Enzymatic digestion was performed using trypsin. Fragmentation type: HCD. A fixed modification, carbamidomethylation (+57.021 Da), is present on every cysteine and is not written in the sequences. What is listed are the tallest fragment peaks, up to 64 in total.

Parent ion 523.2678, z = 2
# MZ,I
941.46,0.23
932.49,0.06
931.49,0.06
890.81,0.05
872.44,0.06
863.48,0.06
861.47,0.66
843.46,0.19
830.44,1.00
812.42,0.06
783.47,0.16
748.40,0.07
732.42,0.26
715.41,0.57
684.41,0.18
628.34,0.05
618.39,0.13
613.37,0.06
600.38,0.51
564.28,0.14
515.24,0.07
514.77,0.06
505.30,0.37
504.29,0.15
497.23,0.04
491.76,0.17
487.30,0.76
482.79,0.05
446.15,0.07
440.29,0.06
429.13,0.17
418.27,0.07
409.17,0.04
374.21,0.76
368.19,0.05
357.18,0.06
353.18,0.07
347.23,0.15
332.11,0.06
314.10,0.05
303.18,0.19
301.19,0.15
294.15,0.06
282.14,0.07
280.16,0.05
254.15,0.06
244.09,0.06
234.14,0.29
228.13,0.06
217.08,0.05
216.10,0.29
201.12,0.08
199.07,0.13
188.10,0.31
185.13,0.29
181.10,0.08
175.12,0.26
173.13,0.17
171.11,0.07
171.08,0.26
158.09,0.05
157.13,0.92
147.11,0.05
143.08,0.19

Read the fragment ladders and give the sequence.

The uncharged mass of the precursor at m/z 523.2678 (2+) is 1044.521 Da.

From a start of water plus a proton (19.018), the y ions read from the C-terminal end:
y1 175.12: +156.10 = R
y ion 303.18: +128.06 = a mass that would fit Q, or A + G
y ion 374.21: +71.03 = A
y ion 487.30: +113.09 = L/I
y ion 600.38: +113.08 = L/I
y ion 715.41: +115.03 = D
y ion 830.44: +115.03 = D
y ion 931.49: +101.05 = T
Taking the last y ion from MH+ leaves 114.04 = N

b ions read from the N-terminal end; the starting point is a proton (1.007):
b2 216.10: +215.09 = a mass that would fit N + T, or Q + S
b4 446.15: +230.05 = a gap consistent with D + D

What the steps support is NTDDLLA[128.06]R; they leave the rest open. L is written for L/I.

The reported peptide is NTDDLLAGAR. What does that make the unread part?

GA weighs 128.059, for the gap of 128.06.
Its calculated mass is 1044.520 Da, and the precursor gives 1044.521.

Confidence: confident
Peak labels: 175.12 = y1, 303.18 = y3, 374.21 = y4, 487.30 = y5, 600.38 = y6, 715.41 = y7, 830.44 = y8, 931.49 = y9, 216.10 = b2, 446.15 = b4, 158.09 = y1-NH3, 812.42 = y8-H2O, 199.07 = b2-NH3, 314.10 = b3-NH3, 429.13 = b4-NH3, 188.10 = a2, 157.13 = internal LA-CO, 185.13 = internal LA, 217.08 = internal TD, 332.11 = internal TDD, 932.49 = y9 iso1